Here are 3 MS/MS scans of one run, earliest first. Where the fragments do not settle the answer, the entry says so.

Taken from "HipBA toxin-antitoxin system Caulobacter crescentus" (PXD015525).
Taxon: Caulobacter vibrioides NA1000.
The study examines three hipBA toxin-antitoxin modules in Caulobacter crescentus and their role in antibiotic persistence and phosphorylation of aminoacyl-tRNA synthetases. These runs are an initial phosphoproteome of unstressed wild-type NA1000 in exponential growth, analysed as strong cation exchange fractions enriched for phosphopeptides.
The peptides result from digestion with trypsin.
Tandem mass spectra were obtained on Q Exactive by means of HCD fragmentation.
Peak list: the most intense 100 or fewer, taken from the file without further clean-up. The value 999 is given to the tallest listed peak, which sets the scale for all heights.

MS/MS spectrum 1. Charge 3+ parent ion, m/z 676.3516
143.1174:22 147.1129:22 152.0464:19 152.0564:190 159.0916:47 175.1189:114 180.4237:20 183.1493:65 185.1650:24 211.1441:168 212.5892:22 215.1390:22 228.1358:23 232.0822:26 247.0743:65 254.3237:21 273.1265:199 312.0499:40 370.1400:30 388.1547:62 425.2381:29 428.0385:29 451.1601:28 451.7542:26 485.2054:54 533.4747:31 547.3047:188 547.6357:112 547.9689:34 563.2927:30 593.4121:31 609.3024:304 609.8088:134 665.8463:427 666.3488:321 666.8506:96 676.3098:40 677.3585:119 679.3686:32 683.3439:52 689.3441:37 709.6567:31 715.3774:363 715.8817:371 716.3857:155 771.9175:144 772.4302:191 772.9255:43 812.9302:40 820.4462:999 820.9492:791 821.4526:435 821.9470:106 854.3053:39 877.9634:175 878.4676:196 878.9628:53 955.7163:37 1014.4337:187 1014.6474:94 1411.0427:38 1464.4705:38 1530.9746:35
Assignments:
175.1189 y1
451.7542 y7^2
609.3024 y10^2
665.8463 y11^2
715.3774 y12^2
771.9175 y13^2
820.4462 y14^2
547.3047 y14^3
877.9634 y15^2
273.1265 b2
388.1547 b3
485.2054 b4
370.1400 b3-H2O
183.1493 int(PL-CO)
211.1441 int(PL)
247.0743 int(MD)
425.2381 int(DPLV)
547.6357 y14^3 isotope
547.9689 y14^3 2nd isotope
609.8088 y10^2 isotope
666.3488 y11^2 isotope
666.8506 y11^2 2nd isotope
715.8817 y12^2 isotope
716.3857 y12^2 2nd isotope
820.9492 y14^2 isotope
821.4526 y14^2 2nd isotope
821.9470 y14^2 3rd isotope
878.4676 y15^2 isotope
878.9628 y15^2 2nd isotope
Suggested sequence: [Formyl]-IMDPLVIGEEHYTVARR (leaning, 80%)

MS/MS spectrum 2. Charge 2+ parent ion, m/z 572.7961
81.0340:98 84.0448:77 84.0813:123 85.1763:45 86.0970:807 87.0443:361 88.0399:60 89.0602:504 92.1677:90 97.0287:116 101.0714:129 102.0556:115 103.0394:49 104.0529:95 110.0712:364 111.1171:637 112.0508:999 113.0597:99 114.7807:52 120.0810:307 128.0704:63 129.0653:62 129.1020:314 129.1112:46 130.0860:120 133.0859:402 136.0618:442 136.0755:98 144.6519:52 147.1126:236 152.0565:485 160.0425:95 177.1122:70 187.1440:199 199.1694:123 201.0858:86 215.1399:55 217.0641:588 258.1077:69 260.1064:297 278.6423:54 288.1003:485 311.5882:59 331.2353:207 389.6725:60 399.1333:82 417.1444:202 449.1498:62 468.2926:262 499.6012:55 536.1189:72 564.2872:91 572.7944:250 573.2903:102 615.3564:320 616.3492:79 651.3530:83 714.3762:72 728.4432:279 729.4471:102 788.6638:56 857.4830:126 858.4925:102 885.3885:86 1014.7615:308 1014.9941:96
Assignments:
147.1126 y1
331.2353 y3
468.2926 y4
615.3564 y5
728.4432 y6
857.4830 y7
160.0425 b1
217.0641 b2
288.1003 b3
417.1444 b4
885.3885 b8
129.1020 y1-H2O
130.0860 y1-NH3
399.1333 b4-H2O
260.1064 a3
564.2872 precursor-NH3^2
572.7944 precursor^2
101.0714 int(GA-CO)
129.0653 int(GA)
201.0858 int(AE)
258.1077 int(GAE)
84.0448 imm. E-H2O
84.0813 imm. K-NH3
86.0970 imm. L/I
102.0556 imm. E
104.0529 imm. M
110.0712 imm. H
120.0810 imm. F
729.4471 y6 isotope
858.4925 y7 isotope
Suggested sequence: [Formyl]-MGAEIFHALK (leaning, 70%)

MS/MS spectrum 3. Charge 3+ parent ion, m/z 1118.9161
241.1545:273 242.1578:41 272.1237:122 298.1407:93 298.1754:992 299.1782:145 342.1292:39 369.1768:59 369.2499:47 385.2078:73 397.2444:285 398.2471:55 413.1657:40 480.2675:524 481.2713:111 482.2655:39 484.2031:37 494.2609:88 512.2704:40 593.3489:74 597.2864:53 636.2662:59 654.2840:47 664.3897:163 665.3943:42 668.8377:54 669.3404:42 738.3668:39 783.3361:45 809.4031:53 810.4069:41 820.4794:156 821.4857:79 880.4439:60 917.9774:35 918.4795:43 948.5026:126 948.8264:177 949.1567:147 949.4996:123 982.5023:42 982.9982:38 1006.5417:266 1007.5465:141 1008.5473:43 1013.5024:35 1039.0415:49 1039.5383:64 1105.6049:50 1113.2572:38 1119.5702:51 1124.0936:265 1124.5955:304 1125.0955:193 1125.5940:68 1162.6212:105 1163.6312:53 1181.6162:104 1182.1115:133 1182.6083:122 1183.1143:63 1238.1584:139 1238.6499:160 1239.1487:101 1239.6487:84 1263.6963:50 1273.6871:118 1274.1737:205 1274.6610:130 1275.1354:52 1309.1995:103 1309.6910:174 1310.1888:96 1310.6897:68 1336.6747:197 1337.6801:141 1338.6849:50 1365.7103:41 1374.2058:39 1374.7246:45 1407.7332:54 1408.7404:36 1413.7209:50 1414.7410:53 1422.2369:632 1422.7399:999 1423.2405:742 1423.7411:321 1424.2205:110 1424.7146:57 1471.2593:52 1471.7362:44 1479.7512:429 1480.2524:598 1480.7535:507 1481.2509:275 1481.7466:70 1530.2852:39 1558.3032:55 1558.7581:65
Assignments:
480.2675 y4
593.3489 y5
664.3897 y6
820.4794 y8
1006.5417 y10
1105.6049 y11
1162.6212 y12
1263.6963 y13
1407.7332 y15
917.9774 y19^2
982.5023 y20^2
1039.0415 y21^2
1124.0936 y23^2
1181.6162 y24^2
1238.1584 y25^2
1309.1995 y27^2
1422.2369 y29^2
1479.7512 y30^2
241.1545 b2
298.1754 b3
397.2444 b4
512.2704 b5
738.3668 b7
809.4031 b8
880.4439 b9
1413.7209 y29-NH3^2
494.2609 b5-H2O
369.2499 a4
272.1237 int(GVD)
298.1407 int(PEA)
342.1292 int(DPE)
369.1768 int(GVDP)
385.2078 int(LGVD)
413.1657 int(DPEA)
597.2864 int(PEAALD)
242.1578 b2 isotope
299.1782 b3 isotope
398.2471 b4 isotope
481.2713 y4 isotope
665.3943 y6 isotope
810.4069 b8 isotope
821.4857 y8 isotope
918.4795 y19^2 isotope
982.9982 y20^2 isotope
1007.5465 y10 isotope
1008.5473 y10 2nd isotope
1039.5383 y21^2 isotope
1124.5955 y23^2 isotope
1125.0955 y23^2 2nd isotope
1125.5940 y23^2 3rd isotope
1163.6312 y12 isotope
1182.1115 y24^2 isotope
1182.6083 y24^2 2nd isotope
1183.1143 y24^2 3rd isotope
1238.6499 y25^2 isotope
1239.1487 y25^2 2nd isotope
1239.6487 y25^2 3rd isotope
1309.6910 y27^2 isotope
1310.1888 y27^2 2nd isotope
1310.6897 y27^2 3rd isotope
1408.7404 y15 isotope
1422.7399 y29^2 isotope
1423.2405 y29^2 2nd isotope
1423.7411 y29^2 3rd isotope
1480.2524 y30^2 isotope
1480.7535 y30^2 2nd isotope
1481.2509 y30^2 3rd isotope
Suggested sequence: [Formyl]-VLGVDPEAALDGLIEREAAGSTGVGEGVAIPHAR (fairly confident, 85%)
Modifications: formylation on the N-terminus; Elemental formula: C144H236N42O50; Monoisotopic mass: 3353.7215 Da; Intensity explained: 82%; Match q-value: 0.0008